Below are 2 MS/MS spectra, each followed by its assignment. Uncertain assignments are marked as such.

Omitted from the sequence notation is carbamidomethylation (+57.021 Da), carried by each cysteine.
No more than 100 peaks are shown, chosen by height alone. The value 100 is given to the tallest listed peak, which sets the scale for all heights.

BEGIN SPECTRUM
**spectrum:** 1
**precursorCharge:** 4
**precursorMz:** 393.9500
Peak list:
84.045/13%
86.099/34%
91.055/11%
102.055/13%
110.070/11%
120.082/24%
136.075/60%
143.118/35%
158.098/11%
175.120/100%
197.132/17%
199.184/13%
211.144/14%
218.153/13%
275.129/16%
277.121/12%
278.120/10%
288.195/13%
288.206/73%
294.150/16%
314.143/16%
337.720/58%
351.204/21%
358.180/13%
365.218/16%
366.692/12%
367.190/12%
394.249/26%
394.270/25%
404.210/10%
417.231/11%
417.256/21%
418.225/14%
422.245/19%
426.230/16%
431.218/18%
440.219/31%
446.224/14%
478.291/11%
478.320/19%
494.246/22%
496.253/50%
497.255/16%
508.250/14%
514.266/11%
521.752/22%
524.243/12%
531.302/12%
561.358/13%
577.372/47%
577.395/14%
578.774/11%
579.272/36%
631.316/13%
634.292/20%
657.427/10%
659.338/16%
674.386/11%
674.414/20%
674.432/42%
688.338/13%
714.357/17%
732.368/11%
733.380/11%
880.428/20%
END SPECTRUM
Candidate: no reliable match

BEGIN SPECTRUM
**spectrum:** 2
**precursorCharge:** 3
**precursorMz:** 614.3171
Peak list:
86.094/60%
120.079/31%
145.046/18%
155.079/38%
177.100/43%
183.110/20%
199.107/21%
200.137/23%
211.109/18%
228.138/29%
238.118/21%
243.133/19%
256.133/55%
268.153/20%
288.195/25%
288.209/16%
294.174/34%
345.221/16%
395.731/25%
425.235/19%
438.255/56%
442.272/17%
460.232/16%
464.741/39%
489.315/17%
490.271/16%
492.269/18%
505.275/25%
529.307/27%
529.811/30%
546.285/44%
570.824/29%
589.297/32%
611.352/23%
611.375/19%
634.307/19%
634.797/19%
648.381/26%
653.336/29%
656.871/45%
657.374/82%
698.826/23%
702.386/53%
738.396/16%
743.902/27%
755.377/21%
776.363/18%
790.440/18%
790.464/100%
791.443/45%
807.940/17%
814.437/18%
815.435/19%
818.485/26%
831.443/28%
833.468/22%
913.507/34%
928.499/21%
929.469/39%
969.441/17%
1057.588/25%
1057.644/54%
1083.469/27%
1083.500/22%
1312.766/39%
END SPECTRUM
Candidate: RRATAPPYHDSVDSLR (45%); NPPPNADPNM[+15.9949]KLFTIR (10%); something unlisted (45%)
Different peptides fit this precursor.
Labelled peaks (first sequence): 86.094: imm(L/I) | 288.209: y_2 | 464.741: y_8++ | 490.271: y_4 | 634.307: y_11-H2O++ | 634.797: y_11-NH3++ | 913.507: b_8

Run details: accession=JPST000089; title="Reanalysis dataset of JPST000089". The sample under study is from Homo sapiens. Enzyme: trypsin. MS used: TripleTOF 5600.